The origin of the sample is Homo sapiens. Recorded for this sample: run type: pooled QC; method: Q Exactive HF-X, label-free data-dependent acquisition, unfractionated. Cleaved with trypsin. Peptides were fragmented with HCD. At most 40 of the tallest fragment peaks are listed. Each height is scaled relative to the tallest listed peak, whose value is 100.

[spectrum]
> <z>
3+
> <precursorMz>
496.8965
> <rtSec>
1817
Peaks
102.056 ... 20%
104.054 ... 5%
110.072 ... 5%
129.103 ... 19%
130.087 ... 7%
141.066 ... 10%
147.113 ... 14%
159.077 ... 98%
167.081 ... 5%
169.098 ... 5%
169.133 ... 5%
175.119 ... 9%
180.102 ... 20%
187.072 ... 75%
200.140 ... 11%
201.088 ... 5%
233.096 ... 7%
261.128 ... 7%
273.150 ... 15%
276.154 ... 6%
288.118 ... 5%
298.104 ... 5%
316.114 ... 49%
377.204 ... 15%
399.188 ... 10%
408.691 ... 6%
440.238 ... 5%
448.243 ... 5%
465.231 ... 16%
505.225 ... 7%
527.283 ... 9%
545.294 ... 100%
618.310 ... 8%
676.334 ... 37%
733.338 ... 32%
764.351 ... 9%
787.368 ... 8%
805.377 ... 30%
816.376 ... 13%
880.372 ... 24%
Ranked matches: no reliable match
Measured neutral mass: 1487.668 Da